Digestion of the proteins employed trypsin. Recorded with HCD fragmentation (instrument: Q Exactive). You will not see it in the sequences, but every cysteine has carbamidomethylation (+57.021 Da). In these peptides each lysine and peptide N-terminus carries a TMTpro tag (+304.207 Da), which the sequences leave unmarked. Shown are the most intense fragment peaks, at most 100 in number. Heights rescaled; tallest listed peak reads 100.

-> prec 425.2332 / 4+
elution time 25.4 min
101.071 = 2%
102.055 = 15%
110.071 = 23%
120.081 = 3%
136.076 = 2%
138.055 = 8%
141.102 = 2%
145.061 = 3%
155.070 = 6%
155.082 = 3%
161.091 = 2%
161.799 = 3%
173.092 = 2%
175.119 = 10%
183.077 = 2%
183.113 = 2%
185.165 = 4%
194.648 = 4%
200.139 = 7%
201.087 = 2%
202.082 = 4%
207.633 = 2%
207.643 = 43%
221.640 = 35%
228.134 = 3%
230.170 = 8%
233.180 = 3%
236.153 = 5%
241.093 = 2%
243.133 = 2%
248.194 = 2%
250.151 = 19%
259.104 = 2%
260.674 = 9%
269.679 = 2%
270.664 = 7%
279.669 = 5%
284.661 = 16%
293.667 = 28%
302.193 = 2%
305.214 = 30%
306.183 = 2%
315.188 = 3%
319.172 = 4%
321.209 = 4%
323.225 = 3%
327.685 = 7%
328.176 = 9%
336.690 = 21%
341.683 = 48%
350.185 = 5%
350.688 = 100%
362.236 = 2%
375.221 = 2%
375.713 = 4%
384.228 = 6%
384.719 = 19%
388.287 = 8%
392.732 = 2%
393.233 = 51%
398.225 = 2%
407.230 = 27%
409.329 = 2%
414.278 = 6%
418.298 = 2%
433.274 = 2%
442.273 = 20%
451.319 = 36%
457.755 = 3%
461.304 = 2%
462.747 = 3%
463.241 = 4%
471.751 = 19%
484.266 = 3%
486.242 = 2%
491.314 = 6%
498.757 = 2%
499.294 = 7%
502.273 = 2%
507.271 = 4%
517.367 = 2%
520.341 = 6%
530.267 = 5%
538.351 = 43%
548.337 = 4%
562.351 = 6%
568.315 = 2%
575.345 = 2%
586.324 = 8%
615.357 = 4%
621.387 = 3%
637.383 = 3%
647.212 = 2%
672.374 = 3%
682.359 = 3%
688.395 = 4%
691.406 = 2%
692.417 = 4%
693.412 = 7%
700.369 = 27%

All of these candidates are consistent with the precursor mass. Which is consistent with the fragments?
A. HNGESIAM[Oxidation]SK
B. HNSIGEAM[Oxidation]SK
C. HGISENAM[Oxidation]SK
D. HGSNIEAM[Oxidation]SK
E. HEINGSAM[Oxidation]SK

HGSNIEAM[Oxidation]SK, listed as D.

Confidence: 99%
Peak labels: 102.055 E immonium | 110.071 H immonium | 145.061 int. GS | 173.092 int. EA-CO | 183.077 int. EA-H2O | 200.139 int. NI-CO | 201.087 int. EA | 202.082 int. SN | 221.640 b1++ | 228.134 int. NI | 241.093 int. GSN-H2O | 243.133 int. IE | 250.151 b2++ | 259.104 int. GSN | 260.674 y2-H2O++ | 269.679 y2++ | 284.661 b3-H2O++ | 293.667 b3++ | 305.214 intact tag | 341.683 b4-H2O++ | 350.688 b4++ | 398.225 b5-H2O++ | 407.230 b5++ | 414.278 a1 | 442.273 b1 | 451.319 y1 | 462.747 b6-H2O++ | 463.241 b6-NH3++ | 471.751 b6++ | 498.757 b7-NH3++ | 499.294 b2 | 507.271 b7++ | 520.341 y2-H2O | 538.351 y2 | 568.315 b3-H2O | 586.324 b3 | 621.387 y3-CH4SO | 672.374 a4 | 682.359 b4-H2O | 700.369 b4